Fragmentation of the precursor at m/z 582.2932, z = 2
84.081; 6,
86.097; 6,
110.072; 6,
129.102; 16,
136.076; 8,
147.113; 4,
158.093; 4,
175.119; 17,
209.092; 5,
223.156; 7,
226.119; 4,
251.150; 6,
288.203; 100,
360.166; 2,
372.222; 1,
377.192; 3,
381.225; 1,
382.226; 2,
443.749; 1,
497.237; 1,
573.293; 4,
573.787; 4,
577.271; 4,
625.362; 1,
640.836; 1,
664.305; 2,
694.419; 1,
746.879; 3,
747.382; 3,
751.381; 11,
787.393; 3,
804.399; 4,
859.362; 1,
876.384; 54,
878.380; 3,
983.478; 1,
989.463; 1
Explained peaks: 175.12 = y1+ +R, 288.20 = y2+ +L, 787.39 = y7+, 377.19 = b3+ +YGR, 577.27 = b5+ +AE, 664.31 = b6+ +S, 876.38 = b8+ +PD, 989.46 = b9+ +L, 158.09 = y1-NH3+, 360.17 = b3-NH3+, 859.36 = b8-NH3+, 573.29 = parent-H2O++, 86.10 = imm L/I, 136.08 = imm Y
Candidate peptides: {"YGRAESPDLR": "98%"}
Elemental formula: C49H78N16O17
Calculated mass: 1162.5731 Da
Precursor error: -1.1 ppm
Explained intensity: 69%
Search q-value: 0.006
Protein: Pre-mRNA 3'-end-processing factor FIP1 (Fip1l1, Q9D824)
Protein's organism: Mus musculus
Order not fixed by the main ion series: Y1-R3, A4-E5, P7-D8

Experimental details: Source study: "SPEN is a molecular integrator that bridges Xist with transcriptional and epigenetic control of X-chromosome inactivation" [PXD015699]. The analysed material came from Mus musculus. Sample conditions: material: nuclear extract; extract: GFP-trap immunoprecipitate. The peptides come from proteins digested with trypsin. Data were collected with HCD fragmentation on Q Exactive HF-X.